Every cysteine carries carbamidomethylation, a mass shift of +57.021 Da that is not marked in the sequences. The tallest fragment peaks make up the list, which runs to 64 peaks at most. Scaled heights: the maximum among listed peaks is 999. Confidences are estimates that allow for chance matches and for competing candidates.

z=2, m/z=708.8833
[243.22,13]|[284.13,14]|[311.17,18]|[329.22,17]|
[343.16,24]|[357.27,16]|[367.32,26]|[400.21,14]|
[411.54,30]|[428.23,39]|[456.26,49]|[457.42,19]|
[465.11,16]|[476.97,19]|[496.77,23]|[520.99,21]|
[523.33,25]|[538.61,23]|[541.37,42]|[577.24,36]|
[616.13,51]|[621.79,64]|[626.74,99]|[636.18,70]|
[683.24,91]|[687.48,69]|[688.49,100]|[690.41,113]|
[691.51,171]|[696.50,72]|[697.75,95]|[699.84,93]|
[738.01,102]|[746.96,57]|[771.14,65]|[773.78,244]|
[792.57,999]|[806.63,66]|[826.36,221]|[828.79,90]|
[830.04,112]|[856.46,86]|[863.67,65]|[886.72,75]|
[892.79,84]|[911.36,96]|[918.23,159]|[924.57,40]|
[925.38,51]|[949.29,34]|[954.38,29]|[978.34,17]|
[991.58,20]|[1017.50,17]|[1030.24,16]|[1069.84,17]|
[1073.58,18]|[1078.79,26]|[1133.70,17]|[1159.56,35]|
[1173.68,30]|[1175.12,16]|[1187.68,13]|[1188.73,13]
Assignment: APGLPGADLPAGGPAR
How sure: fairly high
Alternative assignments: nothing close
Modifications: none
Chemical formula: C62H101N19O19
Calculated mass: 1415.7521 Da
Precursor error: -0.0 ppm
Cleavages seen: 4 of 15
Assignments: 343.16 (y3), 400.21 (y4), 924.57 (y10), 792.57 (b9), 1017.50 (b12), 1173.68 (y13-H2O), 699.84 (precursor-H2O²⁺)

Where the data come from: enzyme=trypsin. Fragment m/z values are accurate only to about 0.5.